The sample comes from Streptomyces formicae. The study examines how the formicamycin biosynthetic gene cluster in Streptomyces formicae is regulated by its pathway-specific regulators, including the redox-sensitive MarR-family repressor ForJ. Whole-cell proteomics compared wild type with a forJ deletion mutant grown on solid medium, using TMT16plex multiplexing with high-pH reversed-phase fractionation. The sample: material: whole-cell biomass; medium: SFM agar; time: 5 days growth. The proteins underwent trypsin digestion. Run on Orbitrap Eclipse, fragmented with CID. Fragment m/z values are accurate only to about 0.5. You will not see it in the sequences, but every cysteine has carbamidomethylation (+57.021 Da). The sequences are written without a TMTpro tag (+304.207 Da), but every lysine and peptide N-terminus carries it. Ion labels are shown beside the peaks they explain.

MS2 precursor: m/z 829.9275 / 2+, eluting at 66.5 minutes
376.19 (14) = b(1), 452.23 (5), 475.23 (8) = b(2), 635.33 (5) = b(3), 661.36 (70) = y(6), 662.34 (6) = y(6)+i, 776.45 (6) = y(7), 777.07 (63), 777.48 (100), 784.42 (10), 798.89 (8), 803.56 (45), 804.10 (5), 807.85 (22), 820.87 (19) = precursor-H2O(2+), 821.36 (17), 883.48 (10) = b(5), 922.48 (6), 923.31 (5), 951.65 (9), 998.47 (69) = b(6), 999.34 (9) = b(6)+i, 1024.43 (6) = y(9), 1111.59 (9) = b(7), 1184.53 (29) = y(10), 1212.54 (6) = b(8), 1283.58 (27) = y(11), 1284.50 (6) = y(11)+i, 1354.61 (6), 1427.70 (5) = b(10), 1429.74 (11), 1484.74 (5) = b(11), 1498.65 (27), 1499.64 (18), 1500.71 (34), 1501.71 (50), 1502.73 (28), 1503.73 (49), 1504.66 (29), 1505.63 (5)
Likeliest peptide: AVCTFDLTNTGR - very high, 99%
Modifications: only the fixed ones | Molecular formula: C64[13C]7H116N18[15N]2O23S | Calculated monoisotopic mass: 1657.8418 Da | Precursor error: -0.8 ppm | Bonds covered: 9 of 11 | Protein match: Peptidase M6-like domain-containing protein (KY5_8028c, A0A291QND1) | Location: 592-603